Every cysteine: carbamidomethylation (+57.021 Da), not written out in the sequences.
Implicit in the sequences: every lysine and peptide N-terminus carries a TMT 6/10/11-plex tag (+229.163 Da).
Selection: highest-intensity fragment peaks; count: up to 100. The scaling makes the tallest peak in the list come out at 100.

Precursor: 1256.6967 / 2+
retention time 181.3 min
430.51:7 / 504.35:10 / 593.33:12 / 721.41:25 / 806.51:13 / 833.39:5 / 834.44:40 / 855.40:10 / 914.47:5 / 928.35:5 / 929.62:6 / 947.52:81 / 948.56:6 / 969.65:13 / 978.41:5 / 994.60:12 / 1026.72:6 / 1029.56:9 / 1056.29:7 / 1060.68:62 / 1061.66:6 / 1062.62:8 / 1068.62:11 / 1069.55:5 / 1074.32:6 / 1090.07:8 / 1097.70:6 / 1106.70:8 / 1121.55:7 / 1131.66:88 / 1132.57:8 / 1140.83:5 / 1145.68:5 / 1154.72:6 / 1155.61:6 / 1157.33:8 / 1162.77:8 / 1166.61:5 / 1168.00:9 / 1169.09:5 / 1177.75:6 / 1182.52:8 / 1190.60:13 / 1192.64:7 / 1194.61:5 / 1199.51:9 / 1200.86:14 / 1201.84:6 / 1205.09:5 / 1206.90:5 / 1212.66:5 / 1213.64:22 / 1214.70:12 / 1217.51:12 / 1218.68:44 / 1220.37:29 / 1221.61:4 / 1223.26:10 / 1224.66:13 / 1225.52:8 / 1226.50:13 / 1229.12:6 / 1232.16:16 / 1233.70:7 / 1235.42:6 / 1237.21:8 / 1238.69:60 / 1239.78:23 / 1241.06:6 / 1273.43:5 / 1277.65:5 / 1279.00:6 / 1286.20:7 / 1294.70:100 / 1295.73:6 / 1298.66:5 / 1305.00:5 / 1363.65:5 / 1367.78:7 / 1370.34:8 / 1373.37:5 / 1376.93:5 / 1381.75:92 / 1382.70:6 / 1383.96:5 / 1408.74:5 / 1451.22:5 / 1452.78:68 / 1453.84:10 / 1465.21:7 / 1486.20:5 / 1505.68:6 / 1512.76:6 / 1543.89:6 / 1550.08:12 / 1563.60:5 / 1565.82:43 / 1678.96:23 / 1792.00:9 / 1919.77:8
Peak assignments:
- 504.35: y3
- 855.40: y6
- 969.65: y7
- 1068.62: y8
- 1294.70: y10
- 1381.75: y11
- 1452.78: y12
- 1565.82: y13
- 1678.96: y14
- 1792.00: y15
- 1106.70: y18++
- 593.33: b3
- 721.41: b4
- 834.44: b5
- 947.52: b6
- 1060.68: b7
- 1131.66: b8
- 1218.68: b9
- 1543.89: b12
- 1277.65: y10-NH3
- 1363.65: y11-H2O
- 929.62: b6-H2O
- 1298.66: b10-NH3
- 806.51: a5
- 948.56: b6 iso1
- 1061.66: b7 iso1
- 1069.55: y8 iso1
- 1132.57: b8 iso1
- 1295.73: y10 iso1
- 1382.70: y11 iso1
- 1453.84: y12 iso1
Best hit: AEYQILLASPEVNGFFGAK - 99%
Modified residues: only the fixed ones
Formula: C112[13C]8H184N24[15N]2O32
Precursor error: +0.4 ppm
Intensity explained: 58%
Taxon: Mus musculus
Order taken from the database: E2-Y3, P10-E11, G14-F16, G17-K19

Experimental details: organism=Mus musculus. The sample: strain: NIH3T3; material: cell lysate; extract: biotinylated 20(S)-hydroxycholesterol probe pulldown; method: TMT6plex labelling, real-time search. Proteolysis was carried out with trypsin. Fragmented by CID. Fragments were measured at unit resolution, so match them within 0.5 m/z.